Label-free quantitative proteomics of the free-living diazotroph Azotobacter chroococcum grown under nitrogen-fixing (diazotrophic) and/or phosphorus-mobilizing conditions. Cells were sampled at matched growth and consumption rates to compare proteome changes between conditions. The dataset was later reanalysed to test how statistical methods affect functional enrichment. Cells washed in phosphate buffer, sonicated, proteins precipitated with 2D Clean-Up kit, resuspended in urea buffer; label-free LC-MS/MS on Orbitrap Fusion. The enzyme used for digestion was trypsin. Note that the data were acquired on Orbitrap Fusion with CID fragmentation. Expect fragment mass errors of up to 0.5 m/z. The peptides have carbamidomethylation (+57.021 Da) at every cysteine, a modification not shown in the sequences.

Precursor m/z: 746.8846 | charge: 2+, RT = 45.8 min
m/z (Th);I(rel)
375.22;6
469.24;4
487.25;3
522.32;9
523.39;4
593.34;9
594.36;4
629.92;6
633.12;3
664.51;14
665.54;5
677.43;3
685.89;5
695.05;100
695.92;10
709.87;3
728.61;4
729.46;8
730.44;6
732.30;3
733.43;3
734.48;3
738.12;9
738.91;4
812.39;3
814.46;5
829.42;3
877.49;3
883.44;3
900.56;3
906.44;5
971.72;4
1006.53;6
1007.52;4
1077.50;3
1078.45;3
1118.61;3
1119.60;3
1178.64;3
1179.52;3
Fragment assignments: 664.51 y6; 522.32 y4; 593.34 y5; 738.12 precursor-H2O++; 1006.53 y9; 375.22 y3; 665.54 y6 isotope; 594.36 y5 isotope; 469.24 b6-H2O; 523.39 y4 isotope; 1007.52 y9 isotope; 829.42 b9; 1178.64 y11; 900.56 b10; 877.49 y8; 1077.50 y10; 487.25 b6; 1118.61 b12; 812.39 b9-NH3; 883.44 b10-NH3
Putative peptide: ATAATAENVAAFEAR
How sure: 99%
Mods: none
Theoretical neutral mass: 1491.7318 Da
Explained intensity: 34%
Precursor neutral mass: 1491.755 Da